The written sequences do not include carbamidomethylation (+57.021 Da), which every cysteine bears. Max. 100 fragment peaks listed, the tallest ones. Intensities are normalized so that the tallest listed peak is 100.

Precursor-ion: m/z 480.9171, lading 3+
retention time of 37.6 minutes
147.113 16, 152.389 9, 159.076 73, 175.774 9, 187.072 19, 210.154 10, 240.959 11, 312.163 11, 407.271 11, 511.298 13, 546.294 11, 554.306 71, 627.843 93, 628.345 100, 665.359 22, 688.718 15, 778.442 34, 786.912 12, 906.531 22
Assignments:
m/z 147.11: y1 +K
m/z 407.27: y3 +FL
m/z 665.36: y5 +EE
m/z 778.44: y6 +I
m/z 906.53: y7 +K
m/z 554.31: y9^2+ +SN
m/z 627.84: y10^2+ +F
m/z 187.07: b2 +DA
m/z 159.08: a2
m/z 628.35: y10^2+ isotope
Proposed peptides:
1) DAFSNKIEEFLK 99%
Molecular formula: C66H101N15O21
Cleavages seen: 7 of 11
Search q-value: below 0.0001
Source protein: Uncharacterized protein (FEAC_18280, A0A0D8FTL5)
Position in protein: 17-28
Protein's organism: Ferrimicrobium acidiphilum
Measured neutral mass: 1439.729 Da
Stretches of unproven order: D1-A2, S4-N5, F10-L11

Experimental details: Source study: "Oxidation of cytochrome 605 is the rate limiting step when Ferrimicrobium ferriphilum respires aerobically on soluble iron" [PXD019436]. Taxon: Ferrimicrobium acidiphilum DSM 19497. The sample: strain: DSM 19497; material: cells. For digestion, trypsin was used. Run on Orbitrap Fusion, fragmented with HCD.